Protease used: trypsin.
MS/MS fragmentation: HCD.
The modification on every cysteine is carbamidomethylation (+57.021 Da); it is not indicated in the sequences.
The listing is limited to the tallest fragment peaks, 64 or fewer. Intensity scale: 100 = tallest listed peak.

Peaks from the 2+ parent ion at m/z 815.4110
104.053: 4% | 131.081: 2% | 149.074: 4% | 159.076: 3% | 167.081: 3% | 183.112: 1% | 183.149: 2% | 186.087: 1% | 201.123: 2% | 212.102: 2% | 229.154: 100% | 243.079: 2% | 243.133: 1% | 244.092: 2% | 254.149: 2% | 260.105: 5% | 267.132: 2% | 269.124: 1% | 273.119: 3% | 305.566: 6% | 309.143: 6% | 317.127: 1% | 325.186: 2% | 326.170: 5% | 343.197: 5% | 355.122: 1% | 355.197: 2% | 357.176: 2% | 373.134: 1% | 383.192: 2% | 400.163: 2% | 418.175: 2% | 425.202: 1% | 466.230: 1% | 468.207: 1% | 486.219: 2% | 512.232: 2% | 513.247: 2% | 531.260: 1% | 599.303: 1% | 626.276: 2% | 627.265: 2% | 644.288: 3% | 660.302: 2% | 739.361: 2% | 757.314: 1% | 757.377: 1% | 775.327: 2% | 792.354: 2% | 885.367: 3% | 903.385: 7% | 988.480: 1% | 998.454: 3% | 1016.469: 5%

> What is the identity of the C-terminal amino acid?
Leucine or isoleucine [L/I].

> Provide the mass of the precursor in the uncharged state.
It comes to 1628.807 Da, via (m/z − 1.00728) × 2.

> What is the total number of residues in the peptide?
15 residues long.

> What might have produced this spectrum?
MQGTLEDQIISANPL (prob. 0.99)

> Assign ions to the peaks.
imm M 104.05, int GT-CO 131.08, int GT 159.08, int IS-H2O 183.11, int QG 186.09, int IS 201.12, int NP 212.10, y2 229.15, b2-NH3 243.08, int LE 243.13, int DQ 244.09, b2 260.11, int SAN 273.12, b3 317.13, y3-H2O 325.19, y3-NH3 326.17, y3 343.20, int EDQ-H2O 355.12, int DQI 357.18, int EDQ 373.13, b4-H2O 400.16, b4 418.18, int LEDQ 486.22, b5-H2O 513.25, b5 531.26, b6 660.30, b7-H2O 757.31, b7 775.33, b8-H2O 885.37, b8 903.39, a9 988.48, b9-H2O 998.45, b9 1016.47

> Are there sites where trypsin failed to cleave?
There are none.

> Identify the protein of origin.
Myosin-2 (Myh2, G3UW82), residues 215 to 229 (other genes whose proteins hold it: 3).

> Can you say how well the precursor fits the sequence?
The calculated m/z equals 815.4113; accordingly, the error equals -0.3 ppm.